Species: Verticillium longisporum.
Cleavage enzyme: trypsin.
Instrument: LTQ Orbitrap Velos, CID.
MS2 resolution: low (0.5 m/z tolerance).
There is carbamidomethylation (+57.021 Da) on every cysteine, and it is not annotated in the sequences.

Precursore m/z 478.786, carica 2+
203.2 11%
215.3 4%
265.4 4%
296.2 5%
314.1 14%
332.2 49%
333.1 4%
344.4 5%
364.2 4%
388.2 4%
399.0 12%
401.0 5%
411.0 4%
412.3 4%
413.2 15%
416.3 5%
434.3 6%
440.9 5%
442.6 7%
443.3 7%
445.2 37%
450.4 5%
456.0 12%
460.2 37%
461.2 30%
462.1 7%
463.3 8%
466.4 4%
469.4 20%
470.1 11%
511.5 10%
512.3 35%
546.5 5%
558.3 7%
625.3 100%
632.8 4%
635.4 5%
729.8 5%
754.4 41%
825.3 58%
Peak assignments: 203.2 [y2 +AL] | 332.2 [y3 +E] | 445.2 [y4 +L] | 558.3 [y5 +I] | 512.3 [b5] | 625.3 [b6 +L] | 754.4 [b7 +E] | 314.1 [y3-H2O]
Peptide: IAAE(+14.02)ILEAL
ID confidence: 0.80